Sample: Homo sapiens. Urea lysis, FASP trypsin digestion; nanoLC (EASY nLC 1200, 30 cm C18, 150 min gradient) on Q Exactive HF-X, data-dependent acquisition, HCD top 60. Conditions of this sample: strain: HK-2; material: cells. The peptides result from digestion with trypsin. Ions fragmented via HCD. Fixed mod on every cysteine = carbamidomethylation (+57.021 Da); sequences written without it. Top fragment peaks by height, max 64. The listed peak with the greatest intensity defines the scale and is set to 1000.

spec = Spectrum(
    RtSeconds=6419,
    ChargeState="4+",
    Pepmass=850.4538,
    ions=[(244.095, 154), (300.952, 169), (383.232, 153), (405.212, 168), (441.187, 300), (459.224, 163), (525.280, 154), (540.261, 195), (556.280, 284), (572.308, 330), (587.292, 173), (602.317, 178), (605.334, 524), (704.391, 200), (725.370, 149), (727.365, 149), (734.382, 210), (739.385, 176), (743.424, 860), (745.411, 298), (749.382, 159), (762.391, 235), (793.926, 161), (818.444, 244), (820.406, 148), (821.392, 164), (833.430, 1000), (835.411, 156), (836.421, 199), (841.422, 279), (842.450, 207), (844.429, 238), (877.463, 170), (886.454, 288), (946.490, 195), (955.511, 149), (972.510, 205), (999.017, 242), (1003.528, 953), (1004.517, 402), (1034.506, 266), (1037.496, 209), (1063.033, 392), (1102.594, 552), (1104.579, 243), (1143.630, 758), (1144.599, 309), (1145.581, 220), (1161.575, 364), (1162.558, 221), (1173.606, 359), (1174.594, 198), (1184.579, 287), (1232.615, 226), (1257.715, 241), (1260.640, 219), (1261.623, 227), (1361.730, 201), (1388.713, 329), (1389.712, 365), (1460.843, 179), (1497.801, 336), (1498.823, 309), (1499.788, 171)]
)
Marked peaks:
405.21 → y3 +TER
605.33 → y5 +TV
704.39 → y6 +V
818.44 → y7 +N
946.49 → y8 +Q
1003.53 → y9 +G
1102.59 → y10 +V
1173.61 → y11 +A
1497.80 → y14 +PNI
762.39 → b6
833.43 → b7 +A
1161.58 → b11
1260.64 → b12 +V
734.38 → b14-18^2
841.42 → b16-18^2
877.46 → b17-17^2
1104.58 → b21-18^2
1388.71 → b27-18^2
383.23 → internal-PTLA
556.28 → internal-PSSGVQ
Assignment: ERESFLAPSSGVQPTLAMPNIAVGQNVTVTER (confidence 90%)
PTMs: none | Calculated mass: 3397.7300 Da | Precursor error: +16.5 ppm | Backbone bonds with an ion: 13 of 31 | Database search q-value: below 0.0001 | Protein: Desmoglein-2 (DSG2, Q14126) | Precursor neutral mass: 3397.786 Da | Stretches of unproven order: E1-L6, P8-G11, Q13-M18, P19-I21, T28-V29, T30-R32